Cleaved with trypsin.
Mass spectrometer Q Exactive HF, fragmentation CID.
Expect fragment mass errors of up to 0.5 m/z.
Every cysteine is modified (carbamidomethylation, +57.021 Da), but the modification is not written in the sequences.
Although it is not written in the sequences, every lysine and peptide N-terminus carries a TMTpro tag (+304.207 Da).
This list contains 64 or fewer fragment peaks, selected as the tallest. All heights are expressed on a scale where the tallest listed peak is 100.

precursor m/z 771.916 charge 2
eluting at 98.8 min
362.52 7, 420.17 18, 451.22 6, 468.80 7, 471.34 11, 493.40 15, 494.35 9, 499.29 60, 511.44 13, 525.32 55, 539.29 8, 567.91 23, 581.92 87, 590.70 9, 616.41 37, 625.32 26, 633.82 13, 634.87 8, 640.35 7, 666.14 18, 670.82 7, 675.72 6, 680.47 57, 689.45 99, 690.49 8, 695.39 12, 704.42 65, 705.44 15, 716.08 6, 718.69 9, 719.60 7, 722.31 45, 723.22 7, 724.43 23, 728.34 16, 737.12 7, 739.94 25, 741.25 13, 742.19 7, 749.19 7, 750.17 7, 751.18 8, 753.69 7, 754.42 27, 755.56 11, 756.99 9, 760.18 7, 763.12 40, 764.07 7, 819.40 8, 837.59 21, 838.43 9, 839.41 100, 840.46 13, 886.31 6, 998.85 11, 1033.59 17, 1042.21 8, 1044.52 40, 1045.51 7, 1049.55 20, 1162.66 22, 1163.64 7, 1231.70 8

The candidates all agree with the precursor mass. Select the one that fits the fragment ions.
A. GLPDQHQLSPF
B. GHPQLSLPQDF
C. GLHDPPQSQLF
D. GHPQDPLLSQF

Choice D (GHPQDPLLSQF). b and y ions matched to peaks: 4 for A, 8 for B, 6 for C and 16 for D.

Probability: 99%
Fragment ions:
ion	m/z
y6	704.42
y7 +D	819.40
y9 +PQ	1044.52
b2 +GH	499.29
b4 +PQ	724.43
b5 +D	839.41
b5++	420.17
b6++ +P	468.80
b7 +L	1049.55
b7++	525.32
b8 +L	1162.66
b8++	581.92
b9++ +S	625.32
b10++ +Q	689.45
b9-H2O	1231.70
a2	471.34
p-H2O++	763.12
y6 isotope	705.44
b5 isotope	840.46
y9 isotope	1045.51